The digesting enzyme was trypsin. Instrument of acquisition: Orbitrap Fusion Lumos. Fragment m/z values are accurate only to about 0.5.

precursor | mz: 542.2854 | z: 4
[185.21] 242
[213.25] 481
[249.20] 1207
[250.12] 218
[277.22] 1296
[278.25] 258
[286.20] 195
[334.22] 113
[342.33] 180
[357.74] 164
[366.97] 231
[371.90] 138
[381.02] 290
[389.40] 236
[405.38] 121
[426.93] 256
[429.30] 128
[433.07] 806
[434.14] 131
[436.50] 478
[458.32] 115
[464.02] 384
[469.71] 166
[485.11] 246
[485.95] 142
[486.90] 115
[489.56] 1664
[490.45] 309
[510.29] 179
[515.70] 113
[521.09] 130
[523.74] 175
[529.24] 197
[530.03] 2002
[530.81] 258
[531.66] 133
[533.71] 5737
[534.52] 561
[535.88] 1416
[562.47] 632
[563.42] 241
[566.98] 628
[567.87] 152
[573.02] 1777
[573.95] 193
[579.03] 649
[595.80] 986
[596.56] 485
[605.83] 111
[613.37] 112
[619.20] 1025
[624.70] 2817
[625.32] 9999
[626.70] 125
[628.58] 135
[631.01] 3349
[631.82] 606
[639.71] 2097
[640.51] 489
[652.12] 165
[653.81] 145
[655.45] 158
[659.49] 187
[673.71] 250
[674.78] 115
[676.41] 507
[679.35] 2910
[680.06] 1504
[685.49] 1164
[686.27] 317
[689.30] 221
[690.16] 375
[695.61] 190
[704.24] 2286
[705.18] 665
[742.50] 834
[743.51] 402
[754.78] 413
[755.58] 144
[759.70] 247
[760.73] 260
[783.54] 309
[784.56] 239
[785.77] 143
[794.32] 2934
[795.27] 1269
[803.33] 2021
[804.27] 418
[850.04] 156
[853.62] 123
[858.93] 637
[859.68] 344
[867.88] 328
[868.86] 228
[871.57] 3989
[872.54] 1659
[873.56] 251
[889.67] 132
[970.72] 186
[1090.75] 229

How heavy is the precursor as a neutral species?
2165.112 Da, obtained as 4 × (m/z − 1.00728).

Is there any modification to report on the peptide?
None to report.

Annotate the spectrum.
249.20 -> a2; 277.22 -> b2; 433.07 -> b4 or y9^2; 489.56 -> y10^2; 535.88 -> y16^3; 562.47 -> b5; 563.42 -> b5+i; 631.01 -> y19^3; 639.71 -> y13^2; 704.24 -> y14^2; 742.50 -> b7-H2O; 743.51 -> b7-H2O+i; 794.32 -> y16-H2O^2 or y16-NH3^2; 803.33 -> y16^2; 871.57 -> b8-H2O; 872.54 -> b8-H2O+i

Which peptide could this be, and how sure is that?
IYGVEPTESNVLSGGKPGPHK (0.99)

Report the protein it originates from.
Cysteine synthase (SELMODRAFT_232271, D8RT31), residues 185 to 205.

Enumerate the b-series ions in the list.
b2 and b5.

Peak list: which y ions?
y10, y13, y14, y16 and y19.